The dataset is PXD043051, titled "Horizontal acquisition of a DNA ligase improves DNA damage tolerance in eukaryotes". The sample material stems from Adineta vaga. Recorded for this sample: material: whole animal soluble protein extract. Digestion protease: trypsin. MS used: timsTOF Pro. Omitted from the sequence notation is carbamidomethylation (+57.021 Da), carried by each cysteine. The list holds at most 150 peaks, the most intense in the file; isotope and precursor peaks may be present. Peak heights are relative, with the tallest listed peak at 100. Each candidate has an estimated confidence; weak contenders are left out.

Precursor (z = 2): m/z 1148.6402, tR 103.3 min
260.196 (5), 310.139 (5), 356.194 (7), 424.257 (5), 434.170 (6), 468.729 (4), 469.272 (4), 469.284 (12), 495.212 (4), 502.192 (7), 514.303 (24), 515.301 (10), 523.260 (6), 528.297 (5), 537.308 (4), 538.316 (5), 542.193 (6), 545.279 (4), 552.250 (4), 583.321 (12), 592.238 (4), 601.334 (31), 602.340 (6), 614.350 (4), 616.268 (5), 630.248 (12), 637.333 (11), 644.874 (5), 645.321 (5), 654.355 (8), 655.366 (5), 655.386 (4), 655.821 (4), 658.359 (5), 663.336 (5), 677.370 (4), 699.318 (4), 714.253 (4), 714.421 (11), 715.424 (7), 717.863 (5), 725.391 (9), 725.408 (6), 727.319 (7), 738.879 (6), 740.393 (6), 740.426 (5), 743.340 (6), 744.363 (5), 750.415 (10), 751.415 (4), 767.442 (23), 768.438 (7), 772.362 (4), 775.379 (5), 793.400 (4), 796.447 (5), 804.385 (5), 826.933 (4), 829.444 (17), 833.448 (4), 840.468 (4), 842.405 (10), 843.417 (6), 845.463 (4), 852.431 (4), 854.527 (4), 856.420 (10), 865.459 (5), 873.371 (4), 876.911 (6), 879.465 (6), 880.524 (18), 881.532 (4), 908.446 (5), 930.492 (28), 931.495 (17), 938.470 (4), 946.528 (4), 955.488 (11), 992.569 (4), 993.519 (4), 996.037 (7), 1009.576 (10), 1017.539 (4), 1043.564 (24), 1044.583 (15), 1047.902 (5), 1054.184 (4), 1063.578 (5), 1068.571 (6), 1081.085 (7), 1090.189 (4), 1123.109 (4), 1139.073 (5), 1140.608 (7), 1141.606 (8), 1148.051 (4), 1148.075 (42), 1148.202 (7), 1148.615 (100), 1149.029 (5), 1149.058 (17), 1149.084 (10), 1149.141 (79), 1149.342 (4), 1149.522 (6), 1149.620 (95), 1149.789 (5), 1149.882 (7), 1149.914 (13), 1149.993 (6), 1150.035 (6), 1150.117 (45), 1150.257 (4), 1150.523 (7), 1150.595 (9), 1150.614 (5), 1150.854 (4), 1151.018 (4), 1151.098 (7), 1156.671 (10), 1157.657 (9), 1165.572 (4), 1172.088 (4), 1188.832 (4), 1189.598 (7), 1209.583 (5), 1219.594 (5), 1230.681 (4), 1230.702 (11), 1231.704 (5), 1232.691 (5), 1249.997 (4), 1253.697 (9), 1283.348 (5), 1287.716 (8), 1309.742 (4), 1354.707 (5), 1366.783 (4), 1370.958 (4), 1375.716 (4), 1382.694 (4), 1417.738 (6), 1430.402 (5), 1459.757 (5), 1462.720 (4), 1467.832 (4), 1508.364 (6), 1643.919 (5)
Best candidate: AVGQLNALIEMLLTDISPLER
Confidence: 0.99
PTMs: none; Formula: C101H174N26O32S; Mass error: +6.5 ppm; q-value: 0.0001; Stretches of unproven order: A1-V2, G3-Q4, P18-R21
Peak assignments:
601.33: y5
930.49: y8
1043.56: y9
514.30: y4
767.44: b8
880.52: b9
829.44: y7
931.50: y8 13C
583.32: b6
714.42: y6
637.33: b7-NH3
515.30: y4 13C
1009.58: b10
750.42: b8-NH3
1156.67: y10
1253.70: b12
1287.72: y11
1141.61: b11 13C
654.36: b7
1140.61: b11
715.42: y6 13C
356.19: b4
602.34: y5 13C
1063.58: y19²⁺
1366.78: b13
751.42: b8-NH3 13C
1467.83: b14
469.27: b5
881.53: b9 13C